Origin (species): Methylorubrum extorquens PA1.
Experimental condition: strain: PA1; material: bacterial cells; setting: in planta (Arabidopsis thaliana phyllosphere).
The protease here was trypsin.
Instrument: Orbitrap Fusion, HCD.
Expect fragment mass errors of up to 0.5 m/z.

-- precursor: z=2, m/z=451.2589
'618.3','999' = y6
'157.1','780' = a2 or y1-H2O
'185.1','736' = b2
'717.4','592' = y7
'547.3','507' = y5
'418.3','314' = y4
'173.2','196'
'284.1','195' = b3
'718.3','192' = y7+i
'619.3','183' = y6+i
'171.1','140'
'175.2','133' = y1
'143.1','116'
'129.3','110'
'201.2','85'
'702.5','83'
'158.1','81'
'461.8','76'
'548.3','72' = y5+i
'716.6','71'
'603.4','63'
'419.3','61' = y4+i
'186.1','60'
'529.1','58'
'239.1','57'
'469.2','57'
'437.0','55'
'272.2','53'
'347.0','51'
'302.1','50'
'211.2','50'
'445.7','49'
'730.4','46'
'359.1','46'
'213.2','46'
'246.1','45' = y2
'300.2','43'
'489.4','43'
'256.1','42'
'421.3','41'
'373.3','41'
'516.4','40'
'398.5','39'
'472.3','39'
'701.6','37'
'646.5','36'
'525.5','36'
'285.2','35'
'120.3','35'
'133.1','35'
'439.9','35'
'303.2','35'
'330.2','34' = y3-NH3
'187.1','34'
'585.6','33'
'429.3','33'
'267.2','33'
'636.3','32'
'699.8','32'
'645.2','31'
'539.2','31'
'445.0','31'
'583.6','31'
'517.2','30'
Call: ALVAEATAR, probability 99%
Modified residues: none
Calculated mass: 900.5029 Da
Error: +0.4 ppm
Bonds covered: 6 of 8
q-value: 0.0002
Residues whose order the peaks leave open: A1-L2, A6-T7